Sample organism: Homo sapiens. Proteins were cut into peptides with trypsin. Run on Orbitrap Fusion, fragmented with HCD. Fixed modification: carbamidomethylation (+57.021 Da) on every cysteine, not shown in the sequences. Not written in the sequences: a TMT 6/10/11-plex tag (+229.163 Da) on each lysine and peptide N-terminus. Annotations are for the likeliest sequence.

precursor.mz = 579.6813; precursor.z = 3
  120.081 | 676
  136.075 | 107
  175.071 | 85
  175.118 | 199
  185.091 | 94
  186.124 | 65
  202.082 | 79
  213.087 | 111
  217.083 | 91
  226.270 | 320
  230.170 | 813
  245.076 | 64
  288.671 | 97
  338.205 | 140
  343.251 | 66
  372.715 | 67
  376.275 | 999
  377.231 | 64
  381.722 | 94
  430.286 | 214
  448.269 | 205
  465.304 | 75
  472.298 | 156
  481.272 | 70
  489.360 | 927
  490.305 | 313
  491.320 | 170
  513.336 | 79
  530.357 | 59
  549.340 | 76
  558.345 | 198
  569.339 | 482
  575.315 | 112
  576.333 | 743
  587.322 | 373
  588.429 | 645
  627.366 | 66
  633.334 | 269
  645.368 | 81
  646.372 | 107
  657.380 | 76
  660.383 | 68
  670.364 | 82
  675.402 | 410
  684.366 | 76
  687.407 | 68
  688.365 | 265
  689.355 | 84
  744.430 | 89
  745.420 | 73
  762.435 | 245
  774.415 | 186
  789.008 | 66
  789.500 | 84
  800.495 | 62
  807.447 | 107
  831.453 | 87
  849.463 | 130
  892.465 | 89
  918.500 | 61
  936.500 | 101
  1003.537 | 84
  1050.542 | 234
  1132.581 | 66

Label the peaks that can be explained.
376.275 -> y1 | 489.360 -> y2 | 230.170 -> cleaved tag | 576.333 -> b3 | 120.081 -> imm(F) | 588.429 -> y3 | 675.402 -> b4 | 762.435 -> b5 | 1050.542 -> b8 | 448.269 -> b2 | 849.463 -> b6 | 936.500 -> b7 | 744.430 -> b5-H2O | 831.453 -> b6-H2O | 175.071 -> internal SS | 202.082 -> internal SN | 1132.581 -> b9-NH3

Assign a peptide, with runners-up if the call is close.
FAQVSSSNVVLK (0.99)

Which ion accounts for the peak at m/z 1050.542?
The peak at m/z 1050.542 is b8: the first 8 residues (FAQVSSSN), charge 1+.

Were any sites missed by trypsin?
It has none.

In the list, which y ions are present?
y1, y2 and y3.

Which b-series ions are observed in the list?
b2, b3, b4, b5, b6, b7 and b8.